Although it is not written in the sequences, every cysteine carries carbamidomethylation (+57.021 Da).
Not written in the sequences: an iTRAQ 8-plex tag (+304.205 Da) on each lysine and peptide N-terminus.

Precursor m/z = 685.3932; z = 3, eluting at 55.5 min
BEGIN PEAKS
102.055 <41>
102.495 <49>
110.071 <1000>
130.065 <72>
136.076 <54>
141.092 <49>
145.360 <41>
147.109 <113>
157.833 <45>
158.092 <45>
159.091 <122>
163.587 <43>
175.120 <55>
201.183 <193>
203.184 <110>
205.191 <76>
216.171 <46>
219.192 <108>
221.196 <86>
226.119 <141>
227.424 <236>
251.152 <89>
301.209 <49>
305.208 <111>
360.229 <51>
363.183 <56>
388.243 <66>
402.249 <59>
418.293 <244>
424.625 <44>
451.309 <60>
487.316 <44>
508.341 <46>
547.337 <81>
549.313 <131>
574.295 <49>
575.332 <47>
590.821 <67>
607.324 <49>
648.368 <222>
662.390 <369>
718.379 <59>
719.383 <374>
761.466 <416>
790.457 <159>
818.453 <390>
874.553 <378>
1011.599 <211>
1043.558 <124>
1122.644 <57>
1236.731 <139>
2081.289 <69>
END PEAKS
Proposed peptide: IEDGVPQHLVLFLGGR (confidence 99%)
Chemical formula: C87[13C]7H152N25[15N]O25; Neutral mass: 2053.158 Da; Residues the ladder does not order: D3-G4, P6-Q7, L13-G15
Fragment annotation:
* 102.055 = imm(E)
* 110.071 = imm(H)
* 158.092 = y1-17
* 175.120 = y1
* 226.119 = int. PQ
* 360.229 = int. VLF
* 402.249 = y4
* 418.293 = b1
* 547.337 = b2
* 549.313 = y5
* 575.332 = int. PQHLV
* 590.821 = b8(2+)
* 662.390 = y6
* 719.383 = b4
* 761.466 = y7
* 790.457 = a5
* 818.453 = b5
* 874.553 = y8
* 1011.599 = y9
* 1043.558 = b7
* 1122.644 = y10-17
* 1236.731 = y11

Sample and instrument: Sample source (organism): Capra hircus. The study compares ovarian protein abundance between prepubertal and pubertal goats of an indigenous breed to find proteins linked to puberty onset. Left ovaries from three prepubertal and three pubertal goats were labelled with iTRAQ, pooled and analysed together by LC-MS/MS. Experimental condition: strain: Anhui white goat; material: ovary; itraq mix: prepubertal and pubertal ovaries. Digestion was done with trypsin. Acquisition instrument: Q Exactive HF.